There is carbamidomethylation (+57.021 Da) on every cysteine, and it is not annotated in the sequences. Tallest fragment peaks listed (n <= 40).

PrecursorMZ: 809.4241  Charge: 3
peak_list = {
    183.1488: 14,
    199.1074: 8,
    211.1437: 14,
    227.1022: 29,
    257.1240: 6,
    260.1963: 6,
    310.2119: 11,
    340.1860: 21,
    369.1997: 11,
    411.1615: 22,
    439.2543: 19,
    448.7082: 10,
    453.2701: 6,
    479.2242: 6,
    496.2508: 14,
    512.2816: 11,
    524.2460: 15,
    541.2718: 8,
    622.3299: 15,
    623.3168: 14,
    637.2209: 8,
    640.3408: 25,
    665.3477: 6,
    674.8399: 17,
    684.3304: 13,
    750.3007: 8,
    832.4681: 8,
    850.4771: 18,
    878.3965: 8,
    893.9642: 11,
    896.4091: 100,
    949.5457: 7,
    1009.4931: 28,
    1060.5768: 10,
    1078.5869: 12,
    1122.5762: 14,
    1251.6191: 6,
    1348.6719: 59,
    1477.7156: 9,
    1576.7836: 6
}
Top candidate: QQNGIVPIVEPEILPDGDHDLK (prob. 99%)
PTMs: none
Chemical formula: C107H172N28O36
Bond coverage: 13 of 21
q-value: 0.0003
Order not shown by the fragments: N3-I5, P7-I8, P15-D16, G17-D18, H19-D20, L21-K22
Fragment ions: 183.15 internal PI-CO | 199.11 internal EP-CO | 211.14 internal PI | 227.10 internal EP | 257.12 b2 | 260.20 y2 | 310.21 internal IVP | 340.19 internal PEI | 411.16 b4-NH3 | 439.25 internal PIVE | 448.71 y8++ | 453.27 internal PEIL | 512.28 y4 | 524.25 b5-NH3 | 541.27 b5 | 622.33 b6-H2O | 623.32 b6-NH3 | 637.22 internal PDGDHD | 640.34 b6 | 665.35 internal PIVEPE | 674.84 y12++ | 684.33 y6 | 832.47 b8-H2O | 850.48 b8 | 878.40 y8-H2O | 893.96 y16++ | 896.41 y8 | 949.55 b9 | 1009.49 y9 | 1060.58 b10-H2O | 1078.59 b10 | 1122.58 y10 | 1251.62 y11 | 1348.67 y12 | 1477.72 y13 | 1576.78 y14

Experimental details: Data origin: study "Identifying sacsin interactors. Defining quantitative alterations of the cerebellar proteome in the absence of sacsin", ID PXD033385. Organisms in this study: Homo sapiens and Mus musculus. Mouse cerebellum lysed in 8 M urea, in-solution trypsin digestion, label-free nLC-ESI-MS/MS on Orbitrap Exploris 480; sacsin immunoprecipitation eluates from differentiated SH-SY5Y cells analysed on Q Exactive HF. Recorded for this sample: strain: C57BL/6; material: cerebellum; genotype: Sacs knockout; extract: whole tissue lysate (8 M urea); method: Orbitrap Exploris 480. Enzymatic digestion was performed using trypsin. Method used for fragmentation: HCD.